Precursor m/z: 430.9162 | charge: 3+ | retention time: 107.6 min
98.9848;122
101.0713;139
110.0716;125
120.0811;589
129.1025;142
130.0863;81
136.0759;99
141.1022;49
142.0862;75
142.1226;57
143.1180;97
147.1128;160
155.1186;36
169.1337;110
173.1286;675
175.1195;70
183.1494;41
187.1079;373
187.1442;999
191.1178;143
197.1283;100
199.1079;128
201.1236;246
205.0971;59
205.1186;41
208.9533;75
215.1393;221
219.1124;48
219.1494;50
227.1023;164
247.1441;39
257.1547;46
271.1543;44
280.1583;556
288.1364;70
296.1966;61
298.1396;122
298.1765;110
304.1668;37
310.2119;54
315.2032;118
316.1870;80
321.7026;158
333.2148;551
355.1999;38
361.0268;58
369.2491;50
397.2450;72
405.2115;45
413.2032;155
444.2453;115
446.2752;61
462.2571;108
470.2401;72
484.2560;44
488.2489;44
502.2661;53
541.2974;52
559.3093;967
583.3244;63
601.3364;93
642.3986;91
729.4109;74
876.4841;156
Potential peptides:
  TLTVFGIPEK[Carboxymethyl]K | leaning
Fragment ions:
- 187.1442: a2
- 559.3093: y4
- 173.1286: int TV-CO
- 120.0811: imm(F)
- 280.1583: y4++
- 333.2148: y2
- 201.1236: int TV
- 215.1393: b2
- 227.1023: int PE
- 147.1128: y1
- 876.4841: y7
- 413.2032: int PEK[Carboxymethyl]
- 129.1025: y1-H2O
- 199.1079: int PE-CO
- 315.2032: y2-H2O
- 444.2453: y3-H2O
- 298.1765: b3-H2O
- 462.2571: y3
- 197.1283: b2-H2O
- 601.3364: b6-H2O
- 130.0863: y1-NH3
- 316.1870: b3
- 729.4109: y6
- 397.2450: b4-H2O
- 205.0971: int FG
- 541.2974: y4-H2O
- 219.1494: int VF-CO
- 405.2115: int TVFG
- 271.1543: y4-H2O++
- 247.1441: int VF
- 304.1668: int VFG

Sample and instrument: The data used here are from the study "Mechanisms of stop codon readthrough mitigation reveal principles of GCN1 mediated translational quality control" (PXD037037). Species in the dataset: Caenorhabditis elegans and Homo sapiens. Proteins were subjected to digestion with trypsin. The peptide ions were fragmented by HCD; the mass spectrometer was Q Exactive HF.